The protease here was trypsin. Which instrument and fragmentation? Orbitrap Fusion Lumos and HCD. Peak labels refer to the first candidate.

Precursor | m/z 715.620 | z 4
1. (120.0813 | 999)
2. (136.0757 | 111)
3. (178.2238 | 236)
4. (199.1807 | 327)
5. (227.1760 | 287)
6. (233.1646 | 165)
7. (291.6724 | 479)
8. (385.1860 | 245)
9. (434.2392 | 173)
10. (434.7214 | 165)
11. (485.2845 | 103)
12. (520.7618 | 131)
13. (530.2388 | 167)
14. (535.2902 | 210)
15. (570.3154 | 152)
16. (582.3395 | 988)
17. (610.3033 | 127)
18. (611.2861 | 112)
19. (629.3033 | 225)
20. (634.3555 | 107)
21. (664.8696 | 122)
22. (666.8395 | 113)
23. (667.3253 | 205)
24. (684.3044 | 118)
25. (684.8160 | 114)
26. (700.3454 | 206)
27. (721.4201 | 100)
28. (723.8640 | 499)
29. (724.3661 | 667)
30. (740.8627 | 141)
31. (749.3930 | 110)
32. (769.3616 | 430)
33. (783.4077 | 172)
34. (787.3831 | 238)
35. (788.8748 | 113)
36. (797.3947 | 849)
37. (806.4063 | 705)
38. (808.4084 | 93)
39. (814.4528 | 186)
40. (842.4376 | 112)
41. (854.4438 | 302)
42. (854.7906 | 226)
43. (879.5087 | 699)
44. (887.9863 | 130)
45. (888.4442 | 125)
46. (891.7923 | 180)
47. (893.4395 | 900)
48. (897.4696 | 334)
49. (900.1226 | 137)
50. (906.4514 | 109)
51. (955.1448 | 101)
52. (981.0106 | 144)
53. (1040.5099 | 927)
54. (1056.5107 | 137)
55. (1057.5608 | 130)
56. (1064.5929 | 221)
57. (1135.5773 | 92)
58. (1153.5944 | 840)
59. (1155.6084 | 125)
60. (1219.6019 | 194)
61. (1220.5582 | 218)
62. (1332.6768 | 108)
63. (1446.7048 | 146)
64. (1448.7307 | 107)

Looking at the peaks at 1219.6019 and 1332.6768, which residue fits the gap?
Difference 113.0749, in line with leucine or isoleucine (L/I) (residue mass 113.0841).

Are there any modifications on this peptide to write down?
Modifications to report: none.

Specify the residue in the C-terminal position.
Residue: lysine (K).

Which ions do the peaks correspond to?
120.0813,F immonium
1040.5099,y(9)
893.4395,y(8)
797.3947,b(13)++
1153.5944,y(10)
806.4063,y(7)
724.3661,b(12)++ isotope
723.8640,b(12)++
199.1807,a(2)
227.1760,b(2)
535.2902,y(4)
1219.6019,b(10)
434.2392,y(3)
570.3154,b(5)
1446.7048,b(12)
1056.5107,b(9)
520.7618,y(9)++
610.3033,b(10)++
788.8748,b(13)-NH3++
666.8395,b(11)++
136.0757,Y immonium
749.3930,y(6)
1332.6768,b(11)
634.3555,y(5)
1135.5773,y(10)-H2O

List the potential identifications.
- ILEDVKQDDYLNFILFSGDVTTWK (near certain, 99%)
Likely co-fragmented peptide: HTFSGVASVESSSGEAFHVGKTPIVGQPSIPGGPVR, 5+, precursor 715.98. Ions: y(5) 485.2845, b(5) 530.2388, y(6) 582.3395, b(6) 629.3033, b(7) 700.3454, y(9) 879.5087, y(11) 1064.5929